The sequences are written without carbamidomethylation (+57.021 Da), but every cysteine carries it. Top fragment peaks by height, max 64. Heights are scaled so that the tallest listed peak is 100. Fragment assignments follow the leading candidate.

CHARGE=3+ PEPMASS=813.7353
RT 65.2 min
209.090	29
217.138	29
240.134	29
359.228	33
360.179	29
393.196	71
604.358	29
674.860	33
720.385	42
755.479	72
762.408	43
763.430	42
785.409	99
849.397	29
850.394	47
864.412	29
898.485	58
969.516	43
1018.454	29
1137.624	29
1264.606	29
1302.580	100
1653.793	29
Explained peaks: b2 (209.090), internal-PAA (240.134), b7 (720.385), y7 (785.409), y8 (898.485), y11 (1137.624), b13 (1302.580)
Candidates:
- [-17.0265]-QPPFPGLSHGDADPAALPDDVALR (60%)
Neutral mass: 2438.184 Da

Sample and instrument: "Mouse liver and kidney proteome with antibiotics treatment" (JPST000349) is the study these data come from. Taxon: Mus musculus. Sample conditions: material: kidney. Digest: trypsin. Mass spectrometer: TripleTOF 5600.